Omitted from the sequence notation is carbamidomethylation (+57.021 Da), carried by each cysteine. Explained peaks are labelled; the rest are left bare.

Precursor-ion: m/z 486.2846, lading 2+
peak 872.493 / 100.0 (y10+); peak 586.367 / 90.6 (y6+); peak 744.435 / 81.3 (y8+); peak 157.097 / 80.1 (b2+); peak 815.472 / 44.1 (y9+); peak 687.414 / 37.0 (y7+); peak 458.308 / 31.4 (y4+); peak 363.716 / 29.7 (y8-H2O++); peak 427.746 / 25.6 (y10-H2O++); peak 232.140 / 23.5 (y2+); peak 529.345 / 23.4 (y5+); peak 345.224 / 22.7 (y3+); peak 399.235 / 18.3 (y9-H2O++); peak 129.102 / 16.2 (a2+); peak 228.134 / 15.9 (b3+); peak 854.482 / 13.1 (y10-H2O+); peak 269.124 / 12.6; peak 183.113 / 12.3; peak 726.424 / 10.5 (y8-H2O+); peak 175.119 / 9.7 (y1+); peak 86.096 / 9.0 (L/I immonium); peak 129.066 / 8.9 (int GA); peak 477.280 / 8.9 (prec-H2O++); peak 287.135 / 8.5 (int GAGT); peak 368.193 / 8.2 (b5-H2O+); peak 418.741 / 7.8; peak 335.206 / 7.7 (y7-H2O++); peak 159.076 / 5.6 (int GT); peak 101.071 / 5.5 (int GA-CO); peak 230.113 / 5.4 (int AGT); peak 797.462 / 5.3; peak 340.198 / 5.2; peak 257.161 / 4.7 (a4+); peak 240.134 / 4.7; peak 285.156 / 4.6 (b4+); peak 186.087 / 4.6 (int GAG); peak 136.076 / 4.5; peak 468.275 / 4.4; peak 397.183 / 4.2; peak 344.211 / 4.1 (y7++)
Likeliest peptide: VGAGTGALIGR, firm
Mods: none | Formula: C41H74N14O13 | Precursor error: -1.4 ppm | Bond coverage: 10 of 10 | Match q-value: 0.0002 | Cleavage: one end was not made by the enzyme

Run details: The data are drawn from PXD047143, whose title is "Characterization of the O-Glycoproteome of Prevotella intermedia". The origin of the sample is Prevotella intermedia ATCC 25611 = DSM 20706. The sample: strain: ATCC 25611. The peptides result from digestion with trypsin. The instrument in this experiment was Orbitrap Fusion Lumos.